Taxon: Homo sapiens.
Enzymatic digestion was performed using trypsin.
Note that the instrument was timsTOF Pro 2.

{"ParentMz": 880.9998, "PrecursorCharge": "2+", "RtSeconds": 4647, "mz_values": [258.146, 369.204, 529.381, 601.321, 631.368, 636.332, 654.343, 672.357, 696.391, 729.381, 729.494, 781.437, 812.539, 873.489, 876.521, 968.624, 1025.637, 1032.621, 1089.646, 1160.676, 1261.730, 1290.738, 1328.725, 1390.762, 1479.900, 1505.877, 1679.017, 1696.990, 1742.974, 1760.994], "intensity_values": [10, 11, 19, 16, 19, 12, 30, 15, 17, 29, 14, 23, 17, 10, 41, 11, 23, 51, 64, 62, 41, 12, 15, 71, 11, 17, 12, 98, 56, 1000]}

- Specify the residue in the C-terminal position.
  R, arginine.

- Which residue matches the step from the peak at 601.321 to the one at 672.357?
  A gap of 71.036 fits alanine (A), residue mass 71.037.

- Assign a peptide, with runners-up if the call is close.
  SLGIETAGGVM(ox)TVLIKR
Probability: 99%

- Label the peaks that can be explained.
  {"258.146": "b3+", "529.381": "y4+", "601.321": "b6+", "631.368": "y12++", "654.343": "b7-H2O+", "672.357": "b7+", "729.381": "b8+", "729.494": "y6+", "812.539": "y7-CH4SO+", "876.521": "y7+", "968.624": "y9-CH4SO+", "1032.621": "y9+", "1089.646": "y10+", "1160.676": "y11+", "1261.730": "y12+", "1390.762": "y13+", "1760.994": "prec+"}

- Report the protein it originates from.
  Heat shock cognate 71 kDa protein (HSPA8, P11142), residues 400 to 416.